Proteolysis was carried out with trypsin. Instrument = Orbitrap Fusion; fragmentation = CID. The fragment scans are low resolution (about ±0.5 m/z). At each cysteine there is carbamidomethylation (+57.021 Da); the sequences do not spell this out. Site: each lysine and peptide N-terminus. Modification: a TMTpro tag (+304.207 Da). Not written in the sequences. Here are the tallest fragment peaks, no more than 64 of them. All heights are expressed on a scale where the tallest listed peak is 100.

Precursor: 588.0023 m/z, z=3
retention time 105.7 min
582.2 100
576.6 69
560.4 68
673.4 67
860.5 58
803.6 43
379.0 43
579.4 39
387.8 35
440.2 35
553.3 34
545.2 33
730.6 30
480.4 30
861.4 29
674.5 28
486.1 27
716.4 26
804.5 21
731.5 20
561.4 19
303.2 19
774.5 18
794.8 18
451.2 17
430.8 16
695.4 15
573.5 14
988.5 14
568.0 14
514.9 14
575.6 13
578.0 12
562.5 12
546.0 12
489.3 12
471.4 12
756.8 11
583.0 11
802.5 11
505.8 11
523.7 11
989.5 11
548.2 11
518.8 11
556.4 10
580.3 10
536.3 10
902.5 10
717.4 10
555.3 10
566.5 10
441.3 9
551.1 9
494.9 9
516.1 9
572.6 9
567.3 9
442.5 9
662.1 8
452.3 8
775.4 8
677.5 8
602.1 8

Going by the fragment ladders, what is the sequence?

The precursor sits at m/z 588.0023 with charge 3+, so the neutral mass is 1760.985 Da.

We read the y series from the C-terminus, starting from water plus a proton (19.018):
y2 303.2: +284.2 = possibly F + H, or H + M(+15.99), or Q + R (order not shown)
y3 440.2: +137.0 = H
y4 553.3: +113.1 = L/I
y5 716.4: +163.1 = Y
y6 803.6: +87.2 = S
y7 860.5: +56.9 = G
y8 988.5: +128.0 = Q
Subtract the last y ion from the whole peptide (MH+): 773.5 = an unread stretch

From the N-terminus, the b series, with one proton (1.007) as its origin:
b2 489.3: +488.3 = possibly A + L/I, or P + S, after taking off the terminal +304.21 (order not shown)
b3 560.4: +71.1 = A
b4 673.4: +113.0 = L/I
b5 774.5: +101.1 = T
b6 902.5: +128.0 = Q

What the steps support is [488.3]ALTQGSYLH[284.2]; they leave the rest open. Any L could be I.

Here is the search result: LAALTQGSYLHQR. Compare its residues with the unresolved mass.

(+304.21)-LA accounts for the 488.3 gap (calc. 488.328).
QR accounts for the 284.2 gap (calc. 284.160).
Calculated mass 1760.986 Da; observed 1760.985 Da.

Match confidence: 0.99
Fragment assignments: 582.2 prec-H2O+++, 560.4 b3, 673.4 b4, 860.5 y7, 803.6 y6, 440.2 y3, 553.3 y4, 545.2 y9++, 730.6 b11++, 480.4 b7++, 861.4 y7 M+1, 674.5 b4 M+1, 716.4 y5, 804.5 y6 M+1, 561.4 b3 M+1, 303.2 y2, 774.5 b5, 430.8 y7++, 988.5 y8, 514.9 b8-H2O++, 489.3 b2, 471.4 b7-H2O++ or b2-H2O, 523.7 b8++, 989.5 y8 M+1, 536.3 y4-NH3 or y9-H2O++, 902.5 b6, 717.4 y5 M+1, 441.3 y3 M+1, 494.9 y8++, 662.1 b10++, 775.4 b5 M+1, 602.1 y10++